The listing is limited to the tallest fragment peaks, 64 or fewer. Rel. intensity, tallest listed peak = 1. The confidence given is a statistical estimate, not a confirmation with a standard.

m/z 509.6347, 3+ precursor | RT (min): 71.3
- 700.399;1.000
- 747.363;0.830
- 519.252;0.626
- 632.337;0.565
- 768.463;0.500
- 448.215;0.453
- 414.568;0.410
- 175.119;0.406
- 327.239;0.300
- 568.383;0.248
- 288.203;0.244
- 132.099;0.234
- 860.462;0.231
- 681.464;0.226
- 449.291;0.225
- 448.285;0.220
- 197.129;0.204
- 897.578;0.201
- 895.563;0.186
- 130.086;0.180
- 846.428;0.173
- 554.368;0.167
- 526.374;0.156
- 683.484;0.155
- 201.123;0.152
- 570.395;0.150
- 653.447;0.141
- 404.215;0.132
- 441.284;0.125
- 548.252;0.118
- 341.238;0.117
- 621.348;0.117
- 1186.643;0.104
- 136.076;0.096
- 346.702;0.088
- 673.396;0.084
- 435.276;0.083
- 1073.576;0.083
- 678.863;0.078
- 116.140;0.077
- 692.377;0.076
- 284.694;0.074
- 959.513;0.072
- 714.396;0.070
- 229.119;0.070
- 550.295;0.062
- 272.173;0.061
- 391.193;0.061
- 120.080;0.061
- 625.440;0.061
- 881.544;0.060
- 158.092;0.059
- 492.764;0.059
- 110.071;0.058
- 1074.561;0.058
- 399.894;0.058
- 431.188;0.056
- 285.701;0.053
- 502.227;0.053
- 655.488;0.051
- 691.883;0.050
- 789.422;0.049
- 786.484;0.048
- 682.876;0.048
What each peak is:
* 175.119 = y1 +R
* 391.193 = y3 +SE
* 448.215 = y4 +G
* 519.252 = y5 +A
* 632.337 = y6 +L
* 747.363 = y7 +D
* 846.428 = y8 +V
* 959.513 = y9 +L
* 1186.643 = y11 +LN
* 700.399 = y13++ +GK(+28.03)
* 568.383 = b5
* 284.694 = b5++
* 681.464 = b6 +L
* 341.238 = b6++
* 895.563 = b8 +VD
* 448.285 = b8++
* 158.092 = y1-NH3
* 431.188 = y4-NH3
* 502.227 = y5-NH3
* 691.883 = y13-NH3++
* 201.123 = internal DL-CO
* 229.119 = internal DL
* 327.239 = internal GK(+28.03)L
* 441.284 = internal GK(+28.03)LN
Plausible peptides:
* (+28.03)-VGK(+28.03)LNLVDLAGSER (high)
Modified residues: dimethylation on the N-terminus and dimethylation on K3
Chemical formula: C67H119N19O21
Error: -0.3 ppm
Bonds covered: 10 of 13
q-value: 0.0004
Neutral mass: 1525.882 Da

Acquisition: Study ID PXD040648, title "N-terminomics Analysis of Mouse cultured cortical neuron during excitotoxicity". Sample: Mus musculus. The study asks which neuronal proteins are proteolytically processed during glutamate-induced excitotoxicity, using N-terminomics (TAILS) on cultured mouse cortical neurons. Untreated neurons and neurons treated with 100 µM glutamate, with or without 20 µM calpeptin, for 30 or 240 min were differentially dimethyl-labelled and combined 1:1, in three biological replicates. These runs appear to be fractions of a calpeptin plus glutamate, 240 min, replicate 3 mix. Recorded for this sample: strain: C57BL/6; material: primary cortical neurons (embryonic, 7 days in vitro); medium: neurobasal medium with B27; extract: N-terminal peptide enrichment (TAILS); fraction: fraction 2. Digestion of the proteins employed trypsin. Note that the data were acquired on LTQ Orbitrap with HCD fragmentation.